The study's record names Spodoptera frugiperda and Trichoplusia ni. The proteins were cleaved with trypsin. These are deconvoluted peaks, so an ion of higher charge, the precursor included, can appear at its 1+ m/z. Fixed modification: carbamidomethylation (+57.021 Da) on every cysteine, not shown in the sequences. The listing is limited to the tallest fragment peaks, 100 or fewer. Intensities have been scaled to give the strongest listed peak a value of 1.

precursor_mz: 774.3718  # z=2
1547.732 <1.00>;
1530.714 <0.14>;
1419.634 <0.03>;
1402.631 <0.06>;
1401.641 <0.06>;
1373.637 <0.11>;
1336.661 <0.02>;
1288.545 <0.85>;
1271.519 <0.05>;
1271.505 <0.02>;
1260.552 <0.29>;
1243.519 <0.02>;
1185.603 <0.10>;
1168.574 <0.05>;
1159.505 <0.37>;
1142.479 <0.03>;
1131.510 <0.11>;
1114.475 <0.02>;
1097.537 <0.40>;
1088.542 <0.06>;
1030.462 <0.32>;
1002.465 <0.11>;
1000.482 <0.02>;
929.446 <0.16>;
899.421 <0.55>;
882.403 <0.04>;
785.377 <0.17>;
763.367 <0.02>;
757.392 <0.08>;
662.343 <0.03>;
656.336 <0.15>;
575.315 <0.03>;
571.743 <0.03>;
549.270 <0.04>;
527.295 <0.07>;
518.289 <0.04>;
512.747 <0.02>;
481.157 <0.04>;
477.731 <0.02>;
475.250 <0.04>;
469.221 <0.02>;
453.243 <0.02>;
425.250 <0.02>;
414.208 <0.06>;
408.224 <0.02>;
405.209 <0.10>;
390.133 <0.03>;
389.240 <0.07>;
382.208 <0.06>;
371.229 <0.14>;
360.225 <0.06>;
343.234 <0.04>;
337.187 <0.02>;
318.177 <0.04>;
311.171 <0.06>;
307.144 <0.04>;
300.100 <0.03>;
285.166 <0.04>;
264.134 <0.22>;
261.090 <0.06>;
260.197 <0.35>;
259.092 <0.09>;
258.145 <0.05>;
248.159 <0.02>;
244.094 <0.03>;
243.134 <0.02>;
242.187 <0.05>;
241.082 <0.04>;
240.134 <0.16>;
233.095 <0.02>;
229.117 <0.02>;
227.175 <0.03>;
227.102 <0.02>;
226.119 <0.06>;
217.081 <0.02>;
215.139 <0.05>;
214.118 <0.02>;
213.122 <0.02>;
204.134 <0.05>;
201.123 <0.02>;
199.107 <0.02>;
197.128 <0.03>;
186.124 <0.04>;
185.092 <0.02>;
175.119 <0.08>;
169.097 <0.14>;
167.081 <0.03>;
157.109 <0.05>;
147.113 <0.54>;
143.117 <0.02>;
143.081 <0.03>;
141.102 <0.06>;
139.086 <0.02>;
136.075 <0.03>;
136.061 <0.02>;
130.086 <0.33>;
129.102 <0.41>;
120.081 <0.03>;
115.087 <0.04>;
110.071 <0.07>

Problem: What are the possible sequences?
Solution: RQELEENMEEIK (confidence 99%)

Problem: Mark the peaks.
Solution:
y1-H2O 129.102
y1-NH3 130.086
y1 147.113
internal-EL-CO 215.139
internal-ME-CO 233.095
internal-EE-H2O 241.082
y2-H2O 242.187
internal-EL 243.134
internal-EN 244.094
internal-EE 259.092
y2 260.197
internal-ME 261.090
b2 285.166
y3-H2O 371.229
y3 389.240
internal-MEE 390.133
b3 414.208
b4 527.295
b9-NH3^2 571.743
b5 656.336
y6 763.367
b6 785.377
b7-NH3 882.403
b7 899.421
a8 1002.465
b8 1030.462
a9 1131.510
b9-NH3 1142.479
b9 1159.505
a10 1260.552
b10-NH3 1271.519
b10 1288.545
y11-H2O 1373.637
b11 1401.641
parent 1547.732

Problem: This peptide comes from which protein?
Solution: Cohesin subunit SA-1 isoform X1 (LOC118272434, A0A2H1W7V1, Spodoptera frugiperda), residues 336 to 347 (not unique: other genes encoding it, 1).

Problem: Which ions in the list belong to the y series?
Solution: y1, y2, y3 and y6.

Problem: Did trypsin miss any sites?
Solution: Uncut after R1; total 1.

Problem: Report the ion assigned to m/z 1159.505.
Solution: Peak m/z 1159.505 -> b9: the first 9 residues (RQELEENME), charge 1+.